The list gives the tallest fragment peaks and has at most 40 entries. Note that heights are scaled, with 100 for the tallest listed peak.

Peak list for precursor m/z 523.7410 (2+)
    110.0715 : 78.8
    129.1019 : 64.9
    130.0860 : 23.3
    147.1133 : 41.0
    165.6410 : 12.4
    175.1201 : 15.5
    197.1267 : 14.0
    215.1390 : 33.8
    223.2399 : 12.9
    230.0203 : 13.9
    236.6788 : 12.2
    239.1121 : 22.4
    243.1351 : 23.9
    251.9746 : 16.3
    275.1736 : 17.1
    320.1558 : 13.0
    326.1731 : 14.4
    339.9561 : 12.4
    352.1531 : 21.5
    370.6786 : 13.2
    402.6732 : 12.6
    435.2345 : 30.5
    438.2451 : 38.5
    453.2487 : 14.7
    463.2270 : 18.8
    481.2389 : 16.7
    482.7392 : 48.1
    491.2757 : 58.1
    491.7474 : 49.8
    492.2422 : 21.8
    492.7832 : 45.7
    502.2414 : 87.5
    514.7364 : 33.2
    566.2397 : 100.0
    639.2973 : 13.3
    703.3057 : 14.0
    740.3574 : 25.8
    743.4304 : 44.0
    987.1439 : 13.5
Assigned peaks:
imm H	110.07
y1	175.12
a2	215.14
b2	243.14
y5-CH4SO^2+	320.16
b3-H2O	326.17
y5^2+	352.15
y6-CH4SO^2+	370.68
y6^2+	402.67
b4-H2O	463.23
b4	481.24
y4-CH4SO	502.24
p-H2O^2+	514.74
y4	566.24
y5-CH4SO	639.30
y5	703.31
Interpretation: ELTHPM(ox)M(ox)R
ID confidence: 95%
Modified residues: oxidation on M6 and oxidation on M7; Formula: C42H71N13O14S2; Monoisotopic mass: 1045.4685 Da; Error: -1.0 ppm; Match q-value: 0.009; Precursor neutral mass: 1045.467 Da; Residues whose order the peaks leave open: E1-L2, P5-M7

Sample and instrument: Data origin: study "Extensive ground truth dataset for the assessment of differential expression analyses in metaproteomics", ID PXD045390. Enzymatic digestion was performed using trypsin. Acquisition: HCD on Orbitrap Exploris 480.